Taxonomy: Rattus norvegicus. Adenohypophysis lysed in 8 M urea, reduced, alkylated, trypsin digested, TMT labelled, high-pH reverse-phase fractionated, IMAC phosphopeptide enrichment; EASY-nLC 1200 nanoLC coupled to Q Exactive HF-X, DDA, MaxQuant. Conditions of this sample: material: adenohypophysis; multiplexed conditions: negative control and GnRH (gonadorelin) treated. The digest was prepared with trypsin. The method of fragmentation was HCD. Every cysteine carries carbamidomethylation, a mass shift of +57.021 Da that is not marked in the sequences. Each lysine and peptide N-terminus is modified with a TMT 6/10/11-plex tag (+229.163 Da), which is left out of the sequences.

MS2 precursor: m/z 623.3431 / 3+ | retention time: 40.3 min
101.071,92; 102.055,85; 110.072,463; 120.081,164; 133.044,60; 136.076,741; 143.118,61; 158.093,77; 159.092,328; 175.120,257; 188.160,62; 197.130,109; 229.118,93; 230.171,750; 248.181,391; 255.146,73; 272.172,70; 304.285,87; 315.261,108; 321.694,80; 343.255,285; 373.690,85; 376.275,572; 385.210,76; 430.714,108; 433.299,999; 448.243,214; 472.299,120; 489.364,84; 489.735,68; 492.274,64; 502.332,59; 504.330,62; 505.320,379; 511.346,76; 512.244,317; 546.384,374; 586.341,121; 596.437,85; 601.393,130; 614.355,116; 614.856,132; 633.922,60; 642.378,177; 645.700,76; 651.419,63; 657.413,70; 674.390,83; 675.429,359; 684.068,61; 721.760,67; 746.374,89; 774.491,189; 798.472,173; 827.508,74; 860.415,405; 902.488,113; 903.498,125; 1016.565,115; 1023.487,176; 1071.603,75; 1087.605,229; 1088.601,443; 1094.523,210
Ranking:
- LENCNYAVELGK: low
- IENCNYAVELGK: low
These differ only by I and L, which have the same mass.
Observed mass: 1867.007 Da
What each peak is for the first candidate: immonium E = 102.06; immonium C(cam) = 133.04; immonium Y = 136.08; int. VE = 229.12; tag ion = 230.17; a1 = 315.26; b1 = 343.26; y1 = 376.28; y2 = 433.30; b2 = 472.30; y3 = 546.38; b3 = 586.34; y4-18 = 657.41; y4 = 675.43; b4 = 746.37; y5 = 774.49; b5 = 860.42; b6 = 1023.49; b7 = 1094.52